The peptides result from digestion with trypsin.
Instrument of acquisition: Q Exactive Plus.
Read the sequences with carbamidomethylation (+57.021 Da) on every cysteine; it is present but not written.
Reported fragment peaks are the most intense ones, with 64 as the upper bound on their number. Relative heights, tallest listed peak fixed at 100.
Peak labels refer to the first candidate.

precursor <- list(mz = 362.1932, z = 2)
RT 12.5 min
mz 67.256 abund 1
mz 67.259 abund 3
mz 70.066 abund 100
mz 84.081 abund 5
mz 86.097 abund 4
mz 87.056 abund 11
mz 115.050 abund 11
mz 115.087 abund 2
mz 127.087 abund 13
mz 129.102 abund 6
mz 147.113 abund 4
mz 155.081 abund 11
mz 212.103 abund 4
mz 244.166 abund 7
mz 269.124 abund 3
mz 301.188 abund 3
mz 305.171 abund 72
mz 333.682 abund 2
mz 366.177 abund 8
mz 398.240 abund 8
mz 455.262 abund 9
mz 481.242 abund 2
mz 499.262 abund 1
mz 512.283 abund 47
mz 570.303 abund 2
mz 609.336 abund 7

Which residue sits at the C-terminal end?
K, lysine.

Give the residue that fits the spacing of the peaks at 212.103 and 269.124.
That is a gap of 57.021, so it matches glycine (G) (residue mass 57.021).

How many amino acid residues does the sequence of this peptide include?
9 residues.

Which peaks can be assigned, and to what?
m/z 70.066: imm P
m/z 305.171: y_7 2+
m/z 512.283: y_6
m/z 127.087: internal-GP-CO
m/z 115.050: b_2
m/z 155.081: internal-GP
m/z 87.056: a_2
m/z 455.262: y_5
m/z 366.177: internal-PGGPG
m/z 398.240: y_4
m/z 244.166: y_2
m/z 609.336: y_7
m/z 129.102: y_1-H2O
m/z 84.081: imm K-NH3
m/z 147.113: y_1
m/z 212.103: b_3
m/z 269.124: b_4
m/z 301.188: y_3
m/z 333.682: y_8 2+

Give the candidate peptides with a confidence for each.
  GGPGGPGPK, probability 0.99

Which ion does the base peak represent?
At m/z 70.066 the ion is imm P, which denotes the immonium ion of proline.

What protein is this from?
Collagen type III alpha 1 chain (COL3A1, A0A8C0MYN9), residues 732 to 740.

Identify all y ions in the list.
y1, y2, y3, y4, y5, y6, y7 and y8.

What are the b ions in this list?
b2, b3 and b4.